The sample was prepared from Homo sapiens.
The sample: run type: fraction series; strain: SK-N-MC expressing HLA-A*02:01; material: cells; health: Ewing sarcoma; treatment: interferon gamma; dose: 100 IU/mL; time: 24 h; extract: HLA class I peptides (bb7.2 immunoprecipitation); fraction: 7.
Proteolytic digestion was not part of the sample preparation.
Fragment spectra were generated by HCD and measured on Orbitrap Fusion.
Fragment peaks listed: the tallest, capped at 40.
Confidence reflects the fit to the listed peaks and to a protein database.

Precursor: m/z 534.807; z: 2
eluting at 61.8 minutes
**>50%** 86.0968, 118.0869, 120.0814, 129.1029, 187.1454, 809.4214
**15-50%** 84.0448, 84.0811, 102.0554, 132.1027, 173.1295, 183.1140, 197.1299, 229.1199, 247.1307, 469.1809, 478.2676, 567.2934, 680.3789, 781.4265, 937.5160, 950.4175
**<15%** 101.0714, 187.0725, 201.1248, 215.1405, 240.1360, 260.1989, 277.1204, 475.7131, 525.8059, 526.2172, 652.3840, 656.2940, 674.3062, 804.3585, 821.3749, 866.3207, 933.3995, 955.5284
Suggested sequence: [-17.0265]-QLGERIEKL
How sure: fair
Alternatives: KQYFIEKL, speculative
Identified fragments (top candidate): immonium L/I 86.0968, b7 809.4214, immonium K-NH3 84.0811, immonium E 102.0554, a1 84.0448, b5 567.2934, a7 781.4265, y1 132.1027, a2 197.1299, b8 937.5160, b6 680.3789, immonium Q 101.0714, a6 652.3840, y2 260.1989, parent-H2O 2+ 525.8059